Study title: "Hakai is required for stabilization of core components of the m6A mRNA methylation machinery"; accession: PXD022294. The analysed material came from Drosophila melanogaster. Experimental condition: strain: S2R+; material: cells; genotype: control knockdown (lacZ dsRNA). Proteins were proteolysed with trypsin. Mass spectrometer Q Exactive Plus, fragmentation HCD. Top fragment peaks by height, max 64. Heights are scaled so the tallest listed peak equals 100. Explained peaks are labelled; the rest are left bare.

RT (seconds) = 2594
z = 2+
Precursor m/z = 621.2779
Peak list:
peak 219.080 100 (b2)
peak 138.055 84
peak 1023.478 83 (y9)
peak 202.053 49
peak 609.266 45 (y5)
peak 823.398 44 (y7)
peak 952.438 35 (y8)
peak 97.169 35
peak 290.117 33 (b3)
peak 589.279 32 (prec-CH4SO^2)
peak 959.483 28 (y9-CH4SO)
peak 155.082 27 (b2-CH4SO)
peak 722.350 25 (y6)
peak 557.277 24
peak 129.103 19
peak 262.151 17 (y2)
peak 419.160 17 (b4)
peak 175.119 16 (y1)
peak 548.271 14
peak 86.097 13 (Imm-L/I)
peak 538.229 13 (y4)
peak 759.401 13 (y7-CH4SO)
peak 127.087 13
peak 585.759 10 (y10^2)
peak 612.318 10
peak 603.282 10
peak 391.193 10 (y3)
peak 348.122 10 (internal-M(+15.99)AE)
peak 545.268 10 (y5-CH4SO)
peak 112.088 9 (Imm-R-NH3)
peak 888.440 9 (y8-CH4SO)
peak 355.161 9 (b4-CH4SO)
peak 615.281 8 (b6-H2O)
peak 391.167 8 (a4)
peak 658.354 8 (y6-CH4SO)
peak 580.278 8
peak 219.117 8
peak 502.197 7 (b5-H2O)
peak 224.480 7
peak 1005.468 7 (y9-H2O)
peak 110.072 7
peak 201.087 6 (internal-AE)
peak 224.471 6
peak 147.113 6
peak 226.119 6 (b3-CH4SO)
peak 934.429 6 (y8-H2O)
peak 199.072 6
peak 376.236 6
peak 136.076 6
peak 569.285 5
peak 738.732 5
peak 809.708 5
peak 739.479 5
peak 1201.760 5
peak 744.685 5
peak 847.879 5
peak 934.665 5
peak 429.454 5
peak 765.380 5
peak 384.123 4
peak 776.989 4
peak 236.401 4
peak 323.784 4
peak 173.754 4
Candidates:
1) AM(+15.99)AETIAM(+15.99)ESR (0.99)
Molecular formula: C48H84N14O20S2
Monoisotopic mass: 1240.5428 Da
Error: -1.2 ppm
Share of listed intensity explained: 63%
Cleavages seen: 10 of 10
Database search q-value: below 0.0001
Species: Drosophila melanogaster